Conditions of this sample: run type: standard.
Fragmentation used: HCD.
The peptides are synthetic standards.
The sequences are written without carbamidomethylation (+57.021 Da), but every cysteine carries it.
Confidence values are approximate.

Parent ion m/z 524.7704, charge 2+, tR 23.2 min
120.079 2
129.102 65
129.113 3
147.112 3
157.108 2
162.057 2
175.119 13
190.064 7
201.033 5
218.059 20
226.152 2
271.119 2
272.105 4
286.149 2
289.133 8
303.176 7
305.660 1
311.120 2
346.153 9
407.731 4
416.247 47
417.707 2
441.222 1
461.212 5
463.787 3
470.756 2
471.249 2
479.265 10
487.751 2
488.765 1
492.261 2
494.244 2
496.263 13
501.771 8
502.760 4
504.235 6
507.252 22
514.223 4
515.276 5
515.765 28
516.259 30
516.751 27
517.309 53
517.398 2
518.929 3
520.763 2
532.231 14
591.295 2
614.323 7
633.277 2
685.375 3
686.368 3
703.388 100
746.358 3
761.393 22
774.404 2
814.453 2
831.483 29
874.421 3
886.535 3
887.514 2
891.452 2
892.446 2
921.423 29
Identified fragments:
  129.11 immonium R
  157.11 y1-H2O
  175.12 y1
  190.06 a2
  218.06 b2
  286.15 y2-NH3
  289.13 internal CK
  303.18 y2
  346.15 b3
  407.73 y6-NH3²⁺
  416.25 y6²⁺
  487.75 y7-NH3²⁺
  496.26 y7²⁺
  504.24 a4
  514.22 b4-H2O
  515.77 precursor-H2O²⁺
  516.26 precursor-NH3²⁺
  517.31 y4
  532.23 b4
  633.28 b5
  685.38 y5-H2O
  686.37 y5-NH3
  703.39 y5
  746.36 b6
  814.45 y6-NH3
  831.48 y6
  874.42 b7
Interpretation: GCKWTLQR
Conf.: very strong
Modifications: only the fixed ones; Formula: C45H73N15O12S; Precursor error: -2.0 ppm; Cleavages seen: 7 of 7; Order taken from the database: none